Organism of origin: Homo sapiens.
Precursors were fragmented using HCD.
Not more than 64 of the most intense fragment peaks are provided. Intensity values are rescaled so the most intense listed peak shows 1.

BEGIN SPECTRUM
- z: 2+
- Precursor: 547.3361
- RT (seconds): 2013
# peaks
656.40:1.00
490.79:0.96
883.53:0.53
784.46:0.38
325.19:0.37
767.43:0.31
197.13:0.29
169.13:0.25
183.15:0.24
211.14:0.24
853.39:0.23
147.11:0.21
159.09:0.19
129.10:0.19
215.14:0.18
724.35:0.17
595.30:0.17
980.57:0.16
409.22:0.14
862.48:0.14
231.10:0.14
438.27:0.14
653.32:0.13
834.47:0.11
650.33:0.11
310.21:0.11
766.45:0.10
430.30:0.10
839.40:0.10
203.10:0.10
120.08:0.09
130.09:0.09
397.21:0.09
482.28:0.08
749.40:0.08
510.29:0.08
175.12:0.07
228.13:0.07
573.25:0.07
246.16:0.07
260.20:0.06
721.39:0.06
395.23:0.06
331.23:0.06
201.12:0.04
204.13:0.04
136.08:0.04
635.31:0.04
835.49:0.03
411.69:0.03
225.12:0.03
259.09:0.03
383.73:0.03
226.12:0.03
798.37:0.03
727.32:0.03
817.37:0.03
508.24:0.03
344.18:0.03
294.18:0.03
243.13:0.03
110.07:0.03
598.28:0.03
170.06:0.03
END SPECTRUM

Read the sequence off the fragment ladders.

The precursor ion (m/z 547.3361, charge 2+) has a neutral mass of 1092.658 Da.

y ions: C-terminus first, starting mass water plus a proton (19.018):
y1 147.11: +128.09 = K
y2 260.20: +113.09 = L/I
y3 331.23: +71.03 = A
y4 430.30: +99.07 = V
y6 656.40: +226.10 = possibly E + P
y7 784.46: +128.06 = Q
y8 883.53: +99.07 = V
y9 980.57: +97.04 = P
MH+ exceeds the last y ion by 113.09, corresponding to L/I

Here is the b series, read from the N-terminus and starting from a proton (1.007):
b2 211.14: +210.13 = possibly L/I + P
b3 310.21: +99.07 = V
b4 438.27: +128.06 = Q
b? 834.47: +396.20 = a gap, left open
Going from the last b ion to the whole peptide (MH+ minus water): 241.18 = possibly K + L/I

Result: LPVQ(226.10 Da)VALK, incomplete where a mass is shown. L stands for leucine or isoleucine, which have the same mass.

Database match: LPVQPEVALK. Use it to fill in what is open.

The gap of 226.10 is PE, calculated 226.095.
The whole peptide comes to 1092.654 Da, against 1092.658 measured.

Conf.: 99%
Matched peaks: y1-H2O+ (129.10), y1-NH3+ (130.09), y1+ (147.11), internal-PV-CO (169.13), a2+ (183.15), internal-PV (197.13), b2+ (211.14), internal-QP (226.12), internal-VQ (228.13), y2+ (260.20), b3+ (310.21), internal-PVQ (325.19), y3+ (331.23), y7-H2O++ (383.73), internal-PEVA (397.21), y4+ (430.30), b4+ (438.27), y9-NH3++ (482.28), y9++ (490.79), internal-PEVAL (510.29), y6+ (656.40), y7-H2O+ (766.45), y7-NH3+ (767.43), y7+ (784.46), b8+ (834.47), y8+ (883.53), y9+ (980.57)